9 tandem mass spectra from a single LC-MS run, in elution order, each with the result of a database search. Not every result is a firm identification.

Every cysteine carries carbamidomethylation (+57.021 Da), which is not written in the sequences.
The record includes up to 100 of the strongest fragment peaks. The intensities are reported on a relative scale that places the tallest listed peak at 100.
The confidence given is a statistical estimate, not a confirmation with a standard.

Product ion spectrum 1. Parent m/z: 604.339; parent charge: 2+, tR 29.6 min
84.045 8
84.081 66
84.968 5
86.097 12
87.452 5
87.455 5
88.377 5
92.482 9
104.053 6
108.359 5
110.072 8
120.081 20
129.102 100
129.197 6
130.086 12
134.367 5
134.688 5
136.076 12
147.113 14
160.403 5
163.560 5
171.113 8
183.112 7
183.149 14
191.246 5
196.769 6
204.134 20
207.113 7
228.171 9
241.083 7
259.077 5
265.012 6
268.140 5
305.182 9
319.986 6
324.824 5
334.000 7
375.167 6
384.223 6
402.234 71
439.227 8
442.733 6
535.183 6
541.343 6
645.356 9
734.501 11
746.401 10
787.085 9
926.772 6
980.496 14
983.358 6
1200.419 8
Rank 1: KVSFTGSVPTGK
Chance of being right: 0.99
Molecular formula: C54H90N14O17 | Calculated mass: 1206.6608 Da | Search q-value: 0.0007 | Specificity: one end was not made by the enzyme
Explained peaks: 147.113: y1, 204.134: y2, 305.182: y3, 402.234: y4, 645.356: y7, 746.401: y8, 980.496: y10, 228.171: b2, 129.102: y1-H2O, 130.086: y1-NH3, 384.223: y4-H2O, 84.081: K-NH3 immonium, 120.081: F immonium

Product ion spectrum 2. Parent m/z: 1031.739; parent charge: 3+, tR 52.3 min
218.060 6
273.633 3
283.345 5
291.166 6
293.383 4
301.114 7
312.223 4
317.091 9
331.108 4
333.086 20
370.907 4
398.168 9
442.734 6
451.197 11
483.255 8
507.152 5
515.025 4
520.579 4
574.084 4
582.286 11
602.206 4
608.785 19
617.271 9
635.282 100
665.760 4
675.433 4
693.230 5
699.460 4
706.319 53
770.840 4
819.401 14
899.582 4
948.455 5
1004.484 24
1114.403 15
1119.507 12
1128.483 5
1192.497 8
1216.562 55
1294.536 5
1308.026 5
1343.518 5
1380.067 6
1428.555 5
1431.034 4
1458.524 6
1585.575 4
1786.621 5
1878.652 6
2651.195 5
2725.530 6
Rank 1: SSCGDGFCSRPNMCTCPN[+0.9840]GQIAPSCGSK
Chance of being right: 0.90
Molecular formula: C119H189N39O46S6 | Calculated mass: 3092.1973 Da | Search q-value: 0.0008
Explained peaks: 291.166: y3, 451.197: y4, 635.282: y6, 706.319: y7, 819.401: y8, 1004.484: y10, 1119.507: y11, 1216.562: y12, 608.785: y12²⁺, 1380.067: y25²⁺, 507.152: b5, 1114.403: b10, 617.271: y6-H2O, 317.091: b3-H2O, 693.230: b7-H2O, 218.060: CG internal, 301.114: N[+0.9840]GQ internal, 333.086: CGD internal, 398.168: PN[+0.9840]GQ internal, 582.286: PN[+0.9840]GQIA internal

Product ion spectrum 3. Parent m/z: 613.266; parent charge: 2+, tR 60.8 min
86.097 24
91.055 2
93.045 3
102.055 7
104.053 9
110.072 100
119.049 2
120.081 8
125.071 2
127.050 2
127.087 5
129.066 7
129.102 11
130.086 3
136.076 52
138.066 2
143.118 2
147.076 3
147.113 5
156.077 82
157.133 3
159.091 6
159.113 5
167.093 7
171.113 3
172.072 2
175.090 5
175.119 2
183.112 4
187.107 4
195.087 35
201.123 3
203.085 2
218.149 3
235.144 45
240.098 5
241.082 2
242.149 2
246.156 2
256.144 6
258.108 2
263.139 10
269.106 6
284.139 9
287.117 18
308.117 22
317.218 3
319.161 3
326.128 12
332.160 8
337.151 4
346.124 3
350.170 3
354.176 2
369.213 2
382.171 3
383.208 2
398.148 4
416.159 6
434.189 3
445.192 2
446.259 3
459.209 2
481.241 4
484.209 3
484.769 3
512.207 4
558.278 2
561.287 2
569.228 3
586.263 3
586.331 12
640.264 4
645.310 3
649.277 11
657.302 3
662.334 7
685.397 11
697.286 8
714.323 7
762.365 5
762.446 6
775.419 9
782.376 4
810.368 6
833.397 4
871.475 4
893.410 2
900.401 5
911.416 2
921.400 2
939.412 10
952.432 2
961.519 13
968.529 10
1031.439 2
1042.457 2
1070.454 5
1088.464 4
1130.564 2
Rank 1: HGMWGAGLEMH
Chance of being right: 0.99
Molecular formula: C53H76N16O14S2 | Calculated mass: 1224.5168 Da | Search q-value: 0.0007 | Specificity: one end was not made by the enzyme
Explained peaks: 156.077: y1, 287.117: y2, 416.159: y3, 586.263: y5, 657.302: y6, 714.323: y7, 900.401: y8, 1031.439: y9, 1088.464: y10, 195.087: b2, 326.128: b3, 512.207: b4, 569.228: b5, 640.264: b6, 697.286: b7, 810.368: b8, 939.412: b9, 1070.454: b10, 138.066: y1-H2O, 269.106: y2-H2O, 398.148: y3-H2O, 308.117: b3-H2O, 921.400: b9-H2O, 167.093: a2, 484.209: a4, 782.376: a8, 911.416: a9, 1042.457: a10, 129.066: GA internal, 143.118: GL-CO internal, 171.113: GL internal, 242.149: AGL internal, 86.097: L/I immonium, 102.055: E immonium, 104.053: M immonium, 110.072: H immonium, 159.091: W immonium

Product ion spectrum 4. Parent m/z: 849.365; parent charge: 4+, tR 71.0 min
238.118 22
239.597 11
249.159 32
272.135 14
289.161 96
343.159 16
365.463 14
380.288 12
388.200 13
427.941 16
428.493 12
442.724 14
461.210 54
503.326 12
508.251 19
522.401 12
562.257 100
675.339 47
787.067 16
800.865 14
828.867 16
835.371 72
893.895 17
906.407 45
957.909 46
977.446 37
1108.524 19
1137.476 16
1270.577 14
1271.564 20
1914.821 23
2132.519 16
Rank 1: AVEAHIDAHYYEQEEEPTGSCAACITGDNR isolated at M+1
Chance of being right: 0.90
Molecular formula: C140H209N41O54S2 | Calculated mass: 3392.4310 Da | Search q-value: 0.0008
Explained peaks: 289.161: y2, 461.210: y4, 562.257: y5, 675.339: y6, 835.371: y7, 906.407: y8, 977.446: y9, 1137.476: y10, 508.251: b5, 1270.577: b11, 828.867: b14²⁺, 1914.821: b16, 957.909: b16²⁺, 272.135: y2-NH3, 343.159: PTGS internal

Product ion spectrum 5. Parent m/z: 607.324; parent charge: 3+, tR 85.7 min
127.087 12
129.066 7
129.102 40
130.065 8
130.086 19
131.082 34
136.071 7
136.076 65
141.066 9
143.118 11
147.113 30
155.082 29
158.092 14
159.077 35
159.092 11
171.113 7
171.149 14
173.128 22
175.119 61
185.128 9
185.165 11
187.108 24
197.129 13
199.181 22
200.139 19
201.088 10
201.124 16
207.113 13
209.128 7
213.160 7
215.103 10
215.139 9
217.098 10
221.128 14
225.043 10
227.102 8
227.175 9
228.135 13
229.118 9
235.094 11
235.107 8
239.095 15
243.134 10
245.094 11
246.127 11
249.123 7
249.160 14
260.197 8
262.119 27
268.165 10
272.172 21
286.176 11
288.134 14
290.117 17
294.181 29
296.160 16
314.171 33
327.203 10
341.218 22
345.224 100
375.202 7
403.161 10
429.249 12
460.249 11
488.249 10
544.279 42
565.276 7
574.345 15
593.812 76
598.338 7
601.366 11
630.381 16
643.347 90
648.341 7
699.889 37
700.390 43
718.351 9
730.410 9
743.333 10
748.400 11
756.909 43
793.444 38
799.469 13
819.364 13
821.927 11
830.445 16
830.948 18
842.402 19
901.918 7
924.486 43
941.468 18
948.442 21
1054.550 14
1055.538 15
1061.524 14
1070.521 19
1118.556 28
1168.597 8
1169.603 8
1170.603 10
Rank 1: GTFNLVVGGVREEDLGR isolated at M+2
Chance of being right: 0.99
Molecular formula: C78H128N24O26 | Calculated mass: 1816.9432 Da
Explained peaks: 175.119: y1, 345.224: y3, 460.249: y4, 544.279: y10²⁺, 593.812: y11²⁺, 643.347: y12²⁺, 699.889: y13²⁺, 756.909: y14²⁺, 830.445: y15²⁺, 159.077: b2, 158.092: y1-NH3, 1070.521: y10-NH3, 1168.597: y11-H2O, 748.400: y14-NH3²⁺, 821.927: y15-NH3²⁺, 141.066: b2-H2O, 288.134: b3-H2O, 403.161: b4-NH3, 131.082: a2, 327.203: NLV internal, 375.202: FNL internal, 700.390: y13²⁺ iso1, 830.948: y15²⁺ iso1, 1169.603: y11-H2O iso1, 1170.603: y11-H2O iso2

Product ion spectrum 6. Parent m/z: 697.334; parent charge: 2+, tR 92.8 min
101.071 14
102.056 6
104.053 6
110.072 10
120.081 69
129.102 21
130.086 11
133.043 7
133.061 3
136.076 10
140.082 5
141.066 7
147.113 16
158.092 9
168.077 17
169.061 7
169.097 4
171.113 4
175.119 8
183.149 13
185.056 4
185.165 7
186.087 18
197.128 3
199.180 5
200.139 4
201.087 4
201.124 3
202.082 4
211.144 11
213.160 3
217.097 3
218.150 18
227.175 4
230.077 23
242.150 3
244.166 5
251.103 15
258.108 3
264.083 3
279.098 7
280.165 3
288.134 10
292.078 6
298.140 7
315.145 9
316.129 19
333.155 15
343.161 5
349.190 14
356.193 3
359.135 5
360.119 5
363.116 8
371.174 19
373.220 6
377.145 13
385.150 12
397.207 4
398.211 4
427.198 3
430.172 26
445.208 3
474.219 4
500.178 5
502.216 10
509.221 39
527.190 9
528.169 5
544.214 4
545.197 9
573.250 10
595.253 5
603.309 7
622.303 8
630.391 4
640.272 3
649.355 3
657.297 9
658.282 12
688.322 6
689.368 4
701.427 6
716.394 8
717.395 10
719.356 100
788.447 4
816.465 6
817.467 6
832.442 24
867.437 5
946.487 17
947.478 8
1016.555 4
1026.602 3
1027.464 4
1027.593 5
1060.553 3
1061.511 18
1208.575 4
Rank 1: QGFN[+0.9840]NLPICMAK
Chance of being right: 0.70
Next best: QGFNN[+0.9840]LPICMAK (0.30)
Explained peaks under the best match: 147.113: y1, 218.150: y2, 349.190: y3, 509.221: y4, 622.303: y5, 719.356: y6, 832.442: y7, 946.487: y8, 1061.511: y9, 1208.575: y10, 186.087: b2, 333.155: b3, 129.102: y1-H2O, 130.086: y1-NH3, 200.139: y2-H2O, 201.124: y2-NH3, 168.077: b2-H2O, 169.061: b2-NH3, 315.145: b3-H2O, 316.129: b3-NH3, 430.172: b4-H2O, 544.214: b5-H2O, 545.197: b5-NH3, 657.297: b6-H2O, 658.282: b6-NH3, 867.437: b8-H2O, 1027.464: b9-H2O, 101.071: a1, 158.092: a2, 688.322: precursor-H2O²⁺, 183.149: LP-CO internal, 202.082: N[+0.9840]N-CO internal, 211.144: LP internal, 230.077: N[+0.9840]N internal, 264.083: CM-CO internal, 292.078: CM internal, 343.161: N[+0.9840]NL internal, 363.116: CMA internal, 371.174: PIC internal, 377.145: FN[+0.9840]N internal, 502.216: PICM internal, 573.250: PICMA internal, 104.053: M immonium, 120.081: F immonium, 133.043: C(cam) immonium

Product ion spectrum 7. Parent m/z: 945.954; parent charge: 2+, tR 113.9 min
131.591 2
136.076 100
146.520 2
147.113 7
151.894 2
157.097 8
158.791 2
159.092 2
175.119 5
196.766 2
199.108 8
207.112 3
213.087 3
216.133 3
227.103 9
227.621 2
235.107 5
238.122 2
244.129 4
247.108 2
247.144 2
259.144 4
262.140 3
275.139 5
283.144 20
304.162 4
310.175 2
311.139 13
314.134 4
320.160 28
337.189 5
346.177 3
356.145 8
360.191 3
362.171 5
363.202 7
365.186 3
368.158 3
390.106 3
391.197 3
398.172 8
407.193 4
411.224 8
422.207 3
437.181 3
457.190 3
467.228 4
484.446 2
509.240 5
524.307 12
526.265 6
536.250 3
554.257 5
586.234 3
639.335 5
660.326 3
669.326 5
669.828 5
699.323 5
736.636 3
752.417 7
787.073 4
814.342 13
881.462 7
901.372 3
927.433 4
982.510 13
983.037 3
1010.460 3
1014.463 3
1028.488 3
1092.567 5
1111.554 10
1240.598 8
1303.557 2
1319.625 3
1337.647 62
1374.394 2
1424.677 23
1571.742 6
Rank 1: GVYFSPEETELDLTYK
Chance of being right: 0.99
Molecular formula: C87H127N17O30 | Calculated mass: 1889.8935 Da | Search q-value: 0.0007 | Specificity: one end was not made by the enzyme
Explained peaks: 147.113: y1, 310.175: y2, 411.224: y3, 524.307: y4, 639.335: y5, 752.417: y6, 881.462: y7, 982.510: y8, 1111.554: y9, 1240.598: y10, 1337.647: y11, 669.326: y11²⁺, 1424.677: y12, 1571.742: y13, 157.097: b2, 320.160: b3, 467.228: b4, 554.257: b5, 1319.625: y11-H2O, 660.326: y11-H2O²⁺, 536.250: b5-H2O, 526.265: a5, 199.108: PE-CO internal, 207.112: FS-CO internal, 227.103: PE internal, 235.107: FS internal, 283.144: YF-CO internal, 311.139: YF internal, 314.134: SPE internal, 356.145: PEE internal, 398.172: YFS internal, 457.190: PEET internal, 586.234: PEETE internal, 699.323: PEETEL internal, 136.076: Y immonium, 669.828: y11²⁺ iso1

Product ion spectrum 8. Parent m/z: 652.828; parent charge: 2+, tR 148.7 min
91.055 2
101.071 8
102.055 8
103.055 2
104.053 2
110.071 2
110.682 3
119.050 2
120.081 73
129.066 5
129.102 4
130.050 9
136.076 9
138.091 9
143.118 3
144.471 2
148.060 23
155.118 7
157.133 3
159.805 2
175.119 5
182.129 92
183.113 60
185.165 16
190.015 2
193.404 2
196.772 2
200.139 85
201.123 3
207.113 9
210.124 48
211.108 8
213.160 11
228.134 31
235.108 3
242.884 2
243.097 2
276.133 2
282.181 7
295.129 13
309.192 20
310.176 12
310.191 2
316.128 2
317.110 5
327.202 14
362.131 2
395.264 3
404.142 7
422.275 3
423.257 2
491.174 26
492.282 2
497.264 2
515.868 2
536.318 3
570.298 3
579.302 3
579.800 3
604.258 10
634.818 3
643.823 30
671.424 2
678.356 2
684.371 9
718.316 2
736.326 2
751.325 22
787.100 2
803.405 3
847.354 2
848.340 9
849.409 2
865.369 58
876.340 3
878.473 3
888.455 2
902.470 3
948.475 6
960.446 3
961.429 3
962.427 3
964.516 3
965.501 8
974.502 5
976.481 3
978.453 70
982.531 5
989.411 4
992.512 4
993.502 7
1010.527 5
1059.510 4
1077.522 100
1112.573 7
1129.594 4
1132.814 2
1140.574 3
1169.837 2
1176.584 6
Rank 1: not identified

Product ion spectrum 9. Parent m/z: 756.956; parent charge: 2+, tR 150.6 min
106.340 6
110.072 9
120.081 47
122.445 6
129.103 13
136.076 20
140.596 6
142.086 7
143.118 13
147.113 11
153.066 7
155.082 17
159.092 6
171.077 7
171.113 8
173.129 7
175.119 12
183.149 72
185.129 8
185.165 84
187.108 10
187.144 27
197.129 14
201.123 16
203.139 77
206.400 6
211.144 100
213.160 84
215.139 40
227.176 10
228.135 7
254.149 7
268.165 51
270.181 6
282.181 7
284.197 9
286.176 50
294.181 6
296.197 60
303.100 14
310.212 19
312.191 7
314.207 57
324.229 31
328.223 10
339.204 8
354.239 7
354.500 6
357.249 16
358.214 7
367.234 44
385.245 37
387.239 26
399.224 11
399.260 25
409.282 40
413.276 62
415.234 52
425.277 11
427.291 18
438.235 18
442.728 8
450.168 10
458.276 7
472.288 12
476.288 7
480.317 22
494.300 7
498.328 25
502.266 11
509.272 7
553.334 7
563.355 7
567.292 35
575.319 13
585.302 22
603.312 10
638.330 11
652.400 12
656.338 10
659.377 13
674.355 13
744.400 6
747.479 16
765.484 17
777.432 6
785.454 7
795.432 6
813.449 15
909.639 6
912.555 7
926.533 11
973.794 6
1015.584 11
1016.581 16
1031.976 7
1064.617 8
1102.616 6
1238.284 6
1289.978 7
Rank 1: VITIAPGLFSTPLLA
Chance of being right: 0.99
Molecular formula: C73H121N15O19 | Calculated mass: 1511.8963 Da | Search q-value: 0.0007 | Specificity: one end was not made by the enzyme
Explained peaks: 203.139: y2, 413.276: y4, 1015.584: y10, 213.160: b2, 314.207: b3, 427.291: b4, 498.328: b5, 652.400: b7, 765.484: b8, 912.555: b9, 185.129: y2-H2O, 296.197: b3-H2O, 409.282: b4-H2O, 480.317: b5-H2O, 747.479: b8-H2O, 185.165: a2, 268.165: PGL internal, 282.181: IAP internal, 286.176: TIA internal, 294.181: TPL-H2O internal, 310.212: ITI-H2O internal, 312.191: TPL internal, 324.229: PLL internal, 328.223: ITI internal, 339.204: IAPG internal, 399.224: STPL internal, 399.260: ITIA internal, 415.234: PGLF internal, 425.277: TPLL internal, 502.266: PGLFS internal, 603.312: PGLFST internal, 120.081: F immonium

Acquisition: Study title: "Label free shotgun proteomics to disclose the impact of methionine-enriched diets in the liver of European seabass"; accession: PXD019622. The sample was obtained from Dicentrarchus labrax. Conditions of this sample: material: liver; time: 85 days of feeding. Digestion: trypsin. Measured on Q Exactive.